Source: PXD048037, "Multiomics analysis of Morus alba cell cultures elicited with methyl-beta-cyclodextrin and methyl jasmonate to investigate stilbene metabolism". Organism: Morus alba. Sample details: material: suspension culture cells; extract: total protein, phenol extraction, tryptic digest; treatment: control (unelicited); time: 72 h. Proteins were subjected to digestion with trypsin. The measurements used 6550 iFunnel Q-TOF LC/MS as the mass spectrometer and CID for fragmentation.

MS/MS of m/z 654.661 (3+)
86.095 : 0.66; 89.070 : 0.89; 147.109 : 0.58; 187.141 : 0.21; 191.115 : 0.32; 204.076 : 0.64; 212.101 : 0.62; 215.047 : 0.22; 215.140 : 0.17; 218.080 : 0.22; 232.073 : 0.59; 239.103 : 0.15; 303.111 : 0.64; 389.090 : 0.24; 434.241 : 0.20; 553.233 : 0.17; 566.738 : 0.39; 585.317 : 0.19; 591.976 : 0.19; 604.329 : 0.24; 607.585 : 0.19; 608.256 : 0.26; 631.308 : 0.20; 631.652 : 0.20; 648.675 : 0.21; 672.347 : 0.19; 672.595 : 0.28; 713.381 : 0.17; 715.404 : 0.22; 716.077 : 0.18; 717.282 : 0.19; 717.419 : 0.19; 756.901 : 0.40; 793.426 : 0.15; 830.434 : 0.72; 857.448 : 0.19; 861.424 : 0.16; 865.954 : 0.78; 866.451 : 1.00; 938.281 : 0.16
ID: AC[+57.0215]AFSEDTHLLLTGGLEK [very likely, 90%]
Chemical formula: C85H136N22O29S
Theoretical neutral mass: 1960.9564 Da
Bonds covered: 7 of 17
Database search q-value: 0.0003
Protein match: Serine-threonine kinase receptor-associated protein (L484_025636, W9RGZ8)
Protein positions: 107-124
Measured neutral mass: 1960.961 Da
Residues whose order the peaks leave open: A1-C2, E6-L10, T13-K18
Annotation: 604.33 y(6); 717.42 y(7); 713.38 y(13)(2+); 756.90 y(14)(2+); 830.43 y(15)(2+); 865.95 y(16)(2+); 232.07 b(2); 303.11 b(3); 566.74 b(10)(2+); 857.45 y(16)-17(2+); 86.10 imm. L/I; 866.45 y(16)(2+) iso1